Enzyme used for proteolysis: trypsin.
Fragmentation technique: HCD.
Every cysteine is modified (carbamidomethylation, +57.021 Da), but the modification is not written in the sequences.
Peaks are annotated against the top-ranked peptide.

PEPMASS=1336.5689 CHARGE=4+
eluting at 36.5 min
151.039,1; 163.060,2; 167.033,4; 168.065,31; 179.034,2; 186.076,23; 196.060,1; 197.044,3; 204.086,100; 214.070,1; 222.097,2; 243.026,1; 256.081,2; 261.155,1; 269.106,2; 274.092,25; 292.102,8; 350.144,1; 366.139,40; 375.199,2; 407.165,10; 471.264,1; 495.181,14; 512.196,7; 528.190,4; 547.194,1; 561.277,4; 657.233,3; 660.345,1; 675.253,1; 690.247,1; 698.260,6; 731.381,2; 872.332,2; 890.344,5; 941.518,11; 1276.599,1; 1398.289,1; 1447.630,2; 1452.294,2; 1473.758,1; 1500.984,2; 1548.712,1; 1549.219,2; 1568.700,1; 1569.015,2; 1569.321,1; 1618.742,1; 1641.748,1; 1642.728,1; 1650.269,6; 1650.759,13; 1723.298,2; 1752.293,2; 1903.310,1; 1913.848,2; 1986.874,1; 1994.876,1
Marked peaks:
y3 +GGK 261.155
y4 +N 375.199
y5 +W 561.277
y6 +V 660.345
y7 +A 731.381
y9 +PI 941.518
y9^2+ 471.264
y14 1473.758
b2 +MH 269.106
b4 +YD 547.194
b5 +Q 675.253
b7 +SQ 890.344
b7-18 872.332
ox HexNAc-2H2O 168.065
ox HexNAc-H2O 186.076
ox HexNAc 204.086
ox NeuAc-H2O 274.092
ox NeuAc 292.102
ox HexHexNAc 366.139
ox HexHexNAcFuc 512.196
ox Hex2HexNAc 528.190
ox HexHexNAcNeuAc 657.233
Y0^2+ 1548.712
Y1^2+ 1650.269
Y1+Fuc^2+ 1723.298
Y4^2+ 1913.848
Y5^2+ 1994.876
Y0^2+ M+1 1549.219
Y1^2+ M+1 1650.759
Assignment: MHYDQSQPPYYNVTAM[Oxidation]NVPIAVWNGGK plus an N-glycan near 2247 Da; its composition is open, 0.90